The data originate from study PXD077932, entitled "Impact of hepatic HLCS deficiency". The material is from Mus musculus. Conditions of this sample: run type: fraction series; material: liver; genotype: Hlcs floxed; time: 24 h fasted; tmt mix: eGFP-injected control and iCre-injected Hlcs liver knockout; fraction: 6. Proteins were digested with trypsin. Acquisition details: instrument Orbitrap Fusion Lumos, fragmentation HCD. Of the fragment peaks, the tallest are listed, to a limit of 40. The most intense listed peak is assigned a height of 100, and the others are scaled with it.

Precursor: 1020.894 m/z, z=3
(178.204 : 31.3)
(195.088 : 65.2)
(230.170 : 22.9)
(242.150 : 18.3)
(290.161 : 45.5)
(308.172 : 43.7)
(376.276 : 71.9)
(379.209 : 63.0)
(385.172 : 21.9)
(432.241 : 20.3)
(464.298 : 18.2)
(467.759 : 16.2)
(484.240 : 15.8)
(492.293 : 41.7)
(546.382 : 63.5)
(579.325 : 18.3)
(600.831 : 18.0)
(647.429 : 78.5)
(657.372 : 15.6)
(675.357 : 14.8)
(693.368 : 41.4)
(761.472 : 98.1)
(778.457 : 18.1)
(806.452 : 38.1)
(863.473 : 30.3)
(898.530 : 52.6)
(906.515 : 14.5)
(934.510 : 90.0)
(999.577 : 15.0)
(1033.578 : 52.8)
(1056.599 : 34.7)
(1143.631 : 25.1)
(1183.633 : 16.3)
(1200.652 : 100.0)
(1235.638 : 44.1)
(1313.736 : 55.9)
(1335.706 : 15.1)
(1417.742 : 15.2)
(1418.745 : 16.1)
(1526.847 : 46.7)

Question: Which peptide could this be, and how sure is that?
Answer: HGLALSNLGAVSDVTVGGVIGSGTHNTGIK(tmt)
Certainty: near certain

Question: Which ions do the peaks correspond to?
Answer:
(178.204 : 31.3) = ?
(195.088 : 65.2) = b2
(230.170 : 22.9) = whole tag
(242.150 : 18.3) = internal-GLA
(290.161 : 45.5) = ?
(308.172 : 43.7) = b3
(376.276 : 71.9) = y1
(379.209 : 63.0) = b4
(385.172 : 21.9) = ?
(432.241 : 20.3) = b9++
(464.298 : 18.2) = a5
(467.759 : 16.2) = b10++
(484.240 : 15.8) = ?
(492.293 : 41.7) = b5
(546.382 : 63.5) = y3
(579.325 : 18.3) = b6
(600.831 : 18.0) = y10++
(647.429 : 78.5) = y4
(657.372 : 15.6) = y11++
(675.357 : 14.8) = b7-H2O
(693.368 : 41.4) = b7
(761.472 : 98.1) = y5
(778.457 : 18.1) = a8
(806.452 : 38.1) = b8
(863.473 : 30.3) = b9
(898.530 : 52.6) = y6
(906.515 : 14.5) = a10
(934.510 : 90.0) = b10
(999.577 : 15.0) = y7
(1033.578 : 52.8) = b11
(1056.599 : 34.7) = y8
(1143.631 : 25.1) = y9
(1183.633 : 16.3) = y10-NH3
(1200.652 : 100.0) = y10
(1235.638 : 44.1) = b13
(1313.736 : 55.9) = y11
(1335.706 : 15.1) = ?
(1417.742 : 15.2) = b15-H2O
(1418.745 : 16.1) = b15-H2O isotope
(1526.847 : 46.7) = y14